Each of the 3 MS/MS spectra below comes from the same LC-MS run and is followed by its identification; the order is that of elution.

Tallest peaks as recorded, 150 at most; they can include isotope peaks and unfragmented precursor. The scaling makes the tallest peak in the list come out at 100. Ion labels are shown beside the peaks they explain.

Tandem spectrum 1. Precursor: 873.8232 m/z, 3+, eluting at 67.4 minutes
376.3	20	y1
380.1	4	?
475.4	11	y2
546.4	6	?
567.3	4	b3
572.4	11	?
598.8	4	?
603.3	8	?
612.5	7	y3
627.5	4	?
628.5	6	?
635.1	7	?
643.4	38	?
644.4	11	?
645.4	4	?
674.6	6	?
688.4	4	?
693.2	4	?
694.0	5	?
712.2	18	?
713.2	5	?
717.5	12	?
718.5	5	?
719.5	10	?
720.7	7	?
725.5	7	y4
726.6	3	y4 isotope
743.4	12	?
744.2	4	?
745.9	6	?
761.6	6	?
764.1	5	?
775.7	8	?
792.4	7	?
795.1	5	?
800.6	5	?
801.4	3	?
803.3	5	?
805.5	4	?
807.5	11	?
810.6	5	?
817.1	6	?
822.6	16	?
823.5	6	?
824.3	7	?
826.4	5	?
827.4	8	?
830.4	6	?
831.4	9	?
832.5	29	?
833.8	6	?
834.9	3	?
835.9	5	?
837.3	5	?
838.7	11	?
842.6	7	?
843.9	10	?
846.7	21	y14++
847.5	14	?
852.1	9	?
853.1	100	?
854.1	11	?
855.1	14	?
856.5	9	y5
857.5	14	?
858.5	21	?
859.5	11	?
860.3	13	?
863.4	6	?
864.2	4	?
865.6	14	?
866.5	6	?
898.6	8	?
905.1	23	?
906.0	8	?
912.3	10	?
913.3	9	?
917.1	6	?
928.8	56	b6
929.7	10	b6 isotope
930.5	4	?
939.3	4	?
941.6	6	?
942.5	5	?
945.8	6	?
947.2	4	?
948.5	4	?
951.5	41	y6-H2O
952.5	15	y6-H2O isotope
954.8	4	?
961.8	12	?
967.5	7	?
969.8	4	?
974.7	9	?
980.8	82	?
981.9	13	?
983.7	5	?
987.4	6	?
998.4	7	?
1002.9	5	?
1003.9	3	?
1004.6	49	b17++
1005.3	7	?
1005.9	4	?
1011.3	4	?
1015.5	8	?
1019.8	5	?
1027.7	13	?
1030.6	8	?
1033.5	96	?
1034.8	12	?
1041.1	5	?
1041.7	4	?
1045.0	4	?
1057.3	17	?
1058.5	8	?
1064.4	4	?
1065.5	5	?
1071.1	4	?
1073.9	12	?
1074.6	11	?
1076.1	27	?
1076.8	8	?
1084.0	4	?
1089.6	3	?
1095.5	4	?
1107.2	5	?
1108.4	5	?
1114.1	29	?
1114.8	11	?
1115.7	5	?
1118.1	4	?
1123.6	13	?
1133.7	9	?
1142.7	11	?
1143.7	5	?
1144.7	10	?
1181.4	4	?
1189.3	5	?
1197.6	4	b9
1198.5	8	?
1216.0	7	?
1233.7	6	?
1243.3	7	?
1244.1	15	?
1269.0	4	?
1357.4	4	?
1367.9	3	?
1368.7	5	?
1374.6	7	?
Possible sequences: {"[TMT6plex]-HTVTM[Oxidation]IPGDGIGPELMLHVK[TMT6plex]": 0.85}
Modified residues: a TMT 6/10/11-plex tag on the N-terminus, oxidation on M5 and a TMT 6/10/11-plex tag on K20
Theoretical neutral mass: 2618.4330 Da
Intensity explained: 16%

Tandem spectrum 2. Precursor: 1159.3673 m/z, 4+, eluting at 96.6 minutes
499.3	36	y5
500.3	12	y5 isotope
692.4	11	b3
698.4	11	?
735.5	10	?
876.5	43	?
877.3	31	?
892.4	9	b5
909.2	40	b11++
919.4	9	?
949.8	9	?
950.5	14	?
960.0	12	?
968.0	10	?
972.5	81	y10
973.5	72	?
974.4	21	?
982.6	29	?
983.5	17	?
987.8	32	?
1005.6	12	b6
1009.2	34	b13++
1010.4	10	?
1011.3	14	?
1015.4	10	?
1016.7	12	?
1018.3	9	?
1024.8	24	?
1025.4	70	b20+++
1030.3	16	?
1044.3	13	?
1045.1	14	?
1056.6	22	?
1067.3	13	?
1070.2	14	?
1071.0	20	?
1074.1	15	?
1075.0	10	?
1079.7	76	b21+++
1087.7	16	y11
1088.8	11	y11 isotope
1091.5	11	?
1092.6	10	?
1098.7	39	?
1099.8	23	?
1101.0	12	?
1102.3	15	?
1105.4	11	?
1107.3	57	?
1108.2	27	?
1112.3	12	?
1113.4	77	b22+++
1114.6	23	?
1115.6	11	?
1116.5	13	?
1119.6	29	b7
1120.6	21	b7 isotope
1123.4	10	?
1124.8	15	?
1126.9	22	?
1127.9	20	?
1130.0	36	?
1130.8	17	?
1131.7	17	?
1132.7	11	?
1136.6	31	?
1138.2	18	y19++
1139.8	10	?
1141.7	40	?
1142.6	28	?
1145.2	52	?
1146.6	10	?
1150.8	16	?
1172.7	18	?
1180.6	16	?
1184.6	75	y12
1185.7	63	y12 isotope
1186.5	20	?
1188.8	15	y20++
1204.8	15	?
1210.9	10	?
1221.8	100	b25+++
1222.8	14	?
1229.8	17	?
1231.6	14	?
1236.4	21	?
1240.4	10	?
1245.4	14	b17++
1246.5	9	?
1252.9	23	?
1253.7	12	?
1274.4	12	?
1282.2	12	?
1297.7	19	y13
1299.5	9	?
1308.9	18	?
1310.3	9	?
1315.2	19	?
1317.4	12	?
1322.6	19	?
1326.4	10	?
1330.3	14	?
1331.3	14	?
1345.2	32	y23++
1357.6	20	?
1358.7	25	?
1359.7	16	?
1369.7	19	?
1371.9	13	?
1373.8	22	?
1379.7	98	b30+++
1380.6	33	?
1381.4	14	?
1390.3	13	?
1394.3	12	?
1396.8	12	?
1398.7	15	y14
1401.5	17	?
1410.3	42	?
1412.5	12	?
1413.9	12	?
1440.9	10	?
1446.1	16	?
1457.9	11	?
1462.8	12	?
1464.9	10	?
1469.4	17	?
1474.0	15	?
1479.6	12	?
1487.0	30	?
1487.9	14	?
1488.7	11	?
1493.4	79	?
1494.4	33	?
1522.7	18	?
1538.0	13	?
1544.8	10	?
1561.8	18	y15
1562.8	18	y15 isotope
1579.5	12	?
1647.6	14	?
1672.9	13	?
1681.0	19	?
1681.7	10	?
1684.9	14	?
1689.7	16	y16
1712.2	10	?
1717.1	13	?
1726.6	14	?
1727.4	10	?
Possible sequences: {"[TMT6plex]-AC[Nethylmaleimide]YLSINPQK[TMT6plex]DEALETEK[TMT6plex]VQYTLPDGSTLDVGPAR": 0.99}
Modified residues: a TMT 6/10/11-plex tag on the N-terminus, N-ethylmaleimide on C2, a TMT 6/10/11-plex tag on K10 and a TMT 6/10/11-plex tag on K18
Theoretical neutral mass: 4633.4194 Da
Intensity explained: 32%

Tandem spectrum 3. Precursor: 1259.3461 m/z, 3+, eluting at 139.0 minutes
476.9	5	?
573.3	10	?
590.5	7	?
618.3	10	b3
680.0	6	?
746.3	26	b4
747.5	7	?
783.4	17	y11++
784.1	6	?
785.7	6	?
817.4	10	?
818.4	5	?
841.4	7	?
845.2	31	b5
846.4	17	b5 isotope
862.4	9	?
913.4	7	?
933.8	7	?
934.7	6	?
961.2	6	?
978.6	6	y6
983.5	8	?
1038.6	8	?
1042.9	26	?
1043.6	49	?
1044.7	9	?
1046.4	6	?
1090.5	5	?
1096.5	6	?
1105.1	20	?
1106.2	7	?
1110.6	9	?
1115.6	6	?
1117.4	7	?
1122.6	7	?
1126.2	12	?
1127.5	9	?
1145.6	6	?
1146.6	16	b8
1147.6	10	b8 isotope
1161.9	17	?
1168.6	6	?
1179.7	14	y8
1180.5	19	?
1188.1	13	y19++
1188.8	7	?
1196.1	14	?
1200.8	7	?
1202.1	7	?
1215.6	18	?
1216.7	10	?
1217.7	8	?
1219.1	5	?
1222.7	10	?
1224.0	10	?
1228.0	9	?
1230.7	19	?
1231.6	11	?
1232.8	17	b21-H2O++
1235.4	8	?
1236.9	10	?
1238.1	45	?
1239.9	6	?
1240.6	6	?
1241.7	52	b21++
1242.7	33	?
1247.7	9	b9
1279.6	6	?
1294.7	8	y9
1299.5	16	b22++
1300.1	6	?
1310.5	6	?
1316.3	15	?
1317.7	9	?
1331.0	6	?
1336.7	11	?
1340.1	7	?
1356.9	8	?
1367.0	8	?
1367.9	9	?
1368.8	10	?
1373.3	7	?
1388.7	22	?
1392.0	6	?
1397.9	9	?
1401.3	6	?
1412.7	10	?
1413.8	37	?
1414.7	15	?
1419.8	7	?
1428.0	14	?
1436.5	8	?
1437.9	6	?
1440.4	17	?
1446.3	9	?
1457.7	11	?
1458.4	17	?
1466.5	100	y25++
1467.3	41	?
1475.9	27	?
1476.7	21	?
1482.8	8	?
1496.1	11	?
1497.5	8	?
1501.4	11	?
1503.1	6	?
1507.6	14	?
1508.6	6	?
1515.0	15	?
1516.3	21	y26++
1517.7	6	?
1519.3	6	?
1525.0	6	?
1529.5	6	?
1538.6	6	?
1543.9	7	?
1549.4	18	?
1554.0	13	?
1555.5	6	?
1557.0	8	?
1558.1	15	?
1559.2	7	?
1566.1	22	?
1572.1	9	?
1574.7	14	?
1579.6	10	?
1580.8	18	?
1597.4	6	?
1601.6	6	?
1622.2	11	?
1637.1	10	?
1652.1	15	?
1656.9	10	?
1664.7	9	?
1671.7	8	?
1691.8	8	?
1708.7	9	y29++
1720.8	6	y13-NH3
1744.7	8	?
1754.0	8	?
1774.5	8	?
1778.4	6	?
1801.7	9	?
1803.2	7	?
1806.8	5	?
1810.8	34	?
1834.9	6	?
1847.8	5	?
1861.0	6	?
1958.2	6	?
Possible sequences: {"[TMT6plex]-MQEQVPGFTPGLAILQVGDRDDSNLYINVK[TMT6plex]": 0.90}
Modified residues: a TMT 6/10/11-plex tag on the N-terminus and a TMT 6/10/11-plex tag on K30
Theoretical neutral mass: 3775.0020 Da
Intensity explained: 22%

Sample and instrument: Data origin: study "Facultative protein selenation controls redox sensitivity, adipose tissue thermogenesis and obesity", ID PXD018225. The sample material stems from Mus musculus. The study developed a mass spectrometric method to detect selenium incorporated into proteins in place of sulfur, focusing on thermogenic adipose tissue in mice. It examined facultative selenocysteine incorporation at cysteine sites such as UCP1 C253 and the effect of dietary selenium supplementation. Peptides were produced with trypsin as the protease. MS2 spectra: CID, acquired on LTQ Orbitrap Velos. Fragment m/z values are accurate only to about 0.5.